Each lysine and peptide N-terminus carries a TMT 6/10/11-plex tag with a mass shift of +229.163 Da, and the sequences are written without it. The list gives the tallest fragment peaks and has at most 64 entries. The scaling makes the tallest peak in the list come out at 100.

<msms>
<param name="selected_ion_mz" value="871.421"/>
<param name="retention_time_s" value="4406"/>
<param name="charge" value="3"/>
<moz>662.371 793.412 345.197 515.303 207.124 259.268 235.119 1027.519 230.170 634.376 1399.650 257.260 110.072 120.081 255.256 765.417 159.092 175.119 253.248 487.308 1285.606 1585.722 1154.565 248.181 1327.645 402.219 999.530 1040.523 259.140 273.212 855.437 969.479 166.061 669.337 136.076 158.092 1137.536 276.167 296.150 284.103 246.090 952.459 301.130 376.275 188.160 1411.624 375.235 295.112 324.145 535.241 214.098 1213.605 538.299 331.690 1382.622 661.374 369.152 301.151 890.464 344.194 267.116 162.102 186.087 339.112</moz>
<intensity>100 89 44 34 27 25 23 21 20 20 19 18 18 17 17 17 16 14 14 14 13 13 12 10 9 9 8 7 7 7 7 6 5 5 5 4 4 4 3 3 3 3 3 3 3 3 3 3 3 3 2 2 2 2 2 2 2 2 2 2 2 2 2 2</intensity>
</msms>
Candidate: DGIFMPHWNMNANSVMYVTR
ID confidence: 99%
Modified residues: only the fixed ones
Formula: C113[13C]4H175N30[15N]O31S3
Explained intensity: 84%
Backbone bonds with an ion: 18 of 19
Source protein: Cupin type-1 domain-containing protein (KIW84_032049, A0A9D4XTC5)
Taxon: Pisum sativum
Neutral mass: 2611.241 Da
Stretches of unproven order: S14-V15
Ion assignments:
662.371 b4
793.412 b5
345.197 b1
515.303 b3
207.124 PH-CO internal
235.119 PH internal
1027.519 b7
230.170 cleaved tag
634.376 a4
1399.650 y12
110.072 imm. H
120.081 imm. F
765.417 a5
159.092 imm. W
175.119 y1
487.308 a3
1285.606 y11
1585.722 y13
1154.565 y10
1327.645 b9
402.219 b2
999.530 a7
1040.523 y9
259.140 y2-NH3
855.437 y7
969.479 y8
669.337 y5
136.076 imm. Y
158.092 y1-NH3
1137.536 y10-NH3
276.167 y2
296.150 HW-CO internal
246.090 NM internal
952.459 y8-NH3
301.130 WN internal
375.235 y3
295.112 MY internal
324.145 HW internal
535.241 PHWN internal
1213.605 b8
538.299 y4
1382.622 y12-NH3
301.151 NSV internal
890.464 b6
267.116 MY-CO internal
186.087 NA internal

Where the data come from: The sample originates from Lathyrus oleraceus subsp. oleraceus. Sample conditions: material: seed protein isolate. The digest was prepared with trypsin. The instrument used was Q Exactive.